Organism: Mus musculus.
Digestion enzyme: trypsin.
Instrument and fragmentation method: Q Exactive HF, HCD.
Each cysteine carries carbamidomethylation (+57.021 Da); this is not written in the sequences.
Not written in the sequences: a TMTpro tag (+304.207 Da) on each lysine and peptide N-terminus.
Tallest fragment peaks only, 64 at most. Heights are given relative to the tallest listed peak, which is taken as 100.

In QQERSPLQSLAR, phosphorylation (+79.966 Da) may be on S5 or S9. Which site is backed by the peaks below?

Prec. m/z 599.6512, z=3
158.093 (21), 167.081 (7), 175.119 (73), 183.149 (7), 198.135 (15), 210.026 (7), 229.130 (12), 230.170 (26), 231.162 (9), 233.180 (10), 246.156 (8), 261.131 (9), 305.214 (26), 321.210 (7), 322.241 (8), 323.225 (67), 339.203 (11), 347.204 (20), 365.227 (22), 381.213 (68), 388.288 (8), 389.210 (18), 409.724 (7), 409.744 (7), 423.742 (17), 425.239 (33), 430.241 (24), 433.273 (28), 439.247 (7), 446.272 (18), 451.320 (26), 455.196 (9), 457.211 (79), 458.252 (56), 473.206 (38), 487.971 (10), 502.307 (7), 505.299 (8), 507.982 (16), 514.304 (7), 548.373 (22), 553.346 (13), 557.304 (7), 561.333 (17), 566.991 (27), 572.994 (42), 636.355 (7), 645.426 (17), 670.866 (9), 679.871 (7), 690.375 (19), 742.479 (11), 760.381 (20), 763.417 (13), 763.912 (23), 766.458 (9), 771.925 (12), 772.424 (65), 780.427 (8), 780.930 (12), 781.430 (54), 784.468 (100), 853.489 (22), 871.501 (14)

The site is S5, and the peptide is written QQERS(+79.97)PLQSLAR. A modification at S5 accounts for y4 at 446.272 and y7 at 784.468, whereas one at S9 does not.

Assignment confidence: 0.99
Fragment matches:
158.09: y1-NH3
175.12: y1
229.13: y2-NH3
246.16: y2
305.21: cleaved tag
339.20: internal-PLQ
423.74: b4++
433.27: b1
446.27: y4
458.25: b5-H3PO4++
505.30: y9-H3PO4++
557.30: y5-NH3
561.33: b2
566.99: parent-H3PO4+++
670.87: b9-H3PO4++
690.38: b3
766.46: y7-H2O
784.47: y7
853.49: y8-H3PO4